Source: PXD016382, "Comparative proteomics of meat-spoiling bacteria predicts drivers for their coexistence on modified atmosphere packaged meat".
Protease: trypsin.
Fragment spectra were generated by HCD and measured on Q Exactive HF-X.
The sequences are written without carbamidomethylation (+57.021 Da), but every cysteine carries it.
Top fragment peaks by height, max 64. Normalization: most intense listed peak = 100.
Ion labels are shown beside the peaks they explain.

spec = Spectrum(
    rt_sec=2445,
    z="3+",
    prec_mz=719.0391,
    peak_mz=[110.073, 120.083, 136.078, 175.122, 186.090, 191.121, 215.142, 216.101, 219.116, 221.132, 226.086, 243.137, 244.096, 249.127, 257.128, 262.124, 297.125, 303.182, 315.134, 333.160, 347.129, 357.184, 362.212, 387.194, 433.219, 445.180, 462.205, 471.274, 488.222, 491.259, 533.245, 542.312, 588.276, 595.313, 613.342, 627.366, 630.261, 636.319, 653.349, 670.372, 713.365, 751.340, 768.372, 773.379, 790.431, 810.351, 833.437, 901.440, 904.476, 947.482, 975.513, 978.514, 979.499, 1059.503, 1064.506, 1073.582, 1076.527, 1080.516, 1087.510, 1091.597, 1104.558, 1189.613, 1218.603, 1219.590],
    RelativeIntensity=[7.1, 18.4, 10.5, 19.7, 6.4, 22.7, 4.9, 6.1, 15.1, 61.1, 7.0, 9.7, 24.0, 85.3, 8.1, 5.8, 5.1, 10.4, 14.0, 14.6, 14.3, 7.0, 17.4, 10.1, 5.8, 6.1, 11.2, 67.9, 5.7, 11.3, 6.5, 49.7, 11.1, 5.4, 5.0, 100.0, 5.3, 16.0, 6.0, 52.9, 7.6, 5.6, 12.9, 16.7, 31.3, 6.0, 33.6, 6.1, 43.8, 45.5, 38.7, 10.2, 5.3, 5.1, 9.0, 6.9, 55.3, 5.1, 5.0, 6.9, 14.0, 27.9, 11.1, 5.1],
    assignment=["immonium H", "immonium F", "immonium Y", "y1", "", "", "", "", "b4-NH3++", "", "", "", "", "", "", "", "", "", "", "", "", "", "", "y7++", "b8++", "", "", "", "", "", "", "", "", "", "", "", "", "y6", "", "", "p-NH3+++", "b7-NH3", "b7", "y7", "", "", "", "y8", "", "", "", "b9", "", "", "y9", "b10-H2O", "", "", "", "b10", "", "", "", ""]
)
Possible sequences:
  EARPENAPILYQHGAFGER 0.90
Modified residues: none
Formula: C95H143N29O29
Explained intensity: 16%
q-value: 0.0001
Taxon: Brochothrix thermosphacta
Precursor neutral mass: 2154.095 Da
Stretches of unproven order: E1-A7, G14-E18
Another precursor seems to contribute: AFNEANYPNLQR, charge 2, m/z 718.86; its peaks: 303.182 = y2, 333.160 = b3, 462.205 = b4, 533.245 = b5, 627.366 = y5, 790.431 = y6, 810.351 = b7, 904.476 = y7, 975.513 = y8, 1104.558 = y9, 1218.603 = y10